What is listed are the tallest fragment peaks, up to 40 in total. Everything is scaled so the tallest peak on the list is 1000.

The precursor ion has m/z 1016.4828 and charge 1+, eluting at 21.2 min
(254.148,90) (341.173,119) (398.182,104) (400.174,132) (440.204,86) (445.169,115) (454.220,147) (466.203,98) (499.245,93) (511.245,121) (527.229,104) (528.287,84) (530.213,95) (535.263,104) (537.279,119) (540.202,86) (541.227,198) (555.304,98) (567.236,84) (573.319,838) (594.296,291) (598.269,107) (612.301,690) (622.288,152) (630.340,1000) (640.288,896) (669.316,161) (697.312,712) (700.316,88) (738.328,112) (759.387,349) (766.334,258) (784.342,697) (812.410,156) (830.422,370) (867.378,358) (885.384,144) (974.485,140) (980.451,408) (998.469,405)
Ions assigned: 254.148 [int. GPV] | 541.227 [b6] | 555.304 [y6-H2O] | 573.319 [y6] | 612.301 [a7] | 622.288 [b7-H2O] | 630.340 [y7] | 640.288 [b7] | 669.316 [a8] | 697.312 [b8] | 759.387 [y8] | 766.334 [b9-H2O] | 784.342 [b9] | 812.410 [y9-H2O] | 830.422 [y9] | 867.378 [b10-H2O] | 885.384 [b10] | 998.469 [prec-H2O]
Sequence: GEAEGPVGSTL
Match probability: 0.99
Other contenders: -
Modifications: none | Theoretical neutral mass: 1015.4822 Da | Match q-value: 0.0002 | Species: Homo sapiens | Precursor neutral mass: 1015.476 Da | Order not shown by the fragments: G1-E2

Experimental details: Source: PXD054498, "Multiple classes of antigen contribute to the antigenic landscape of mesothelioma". The material is from Homo sapiens. Experimental condition: material: pleural effusion cells; clinical group: epithelioid malignant pleural mesothelioma; extract: HLA class I peptides (W6/32 immunoprecipitation). Protease treatment was omitted before the peptides were measured. What were the spectra measured on? Bruker Daltonics timsTOF series.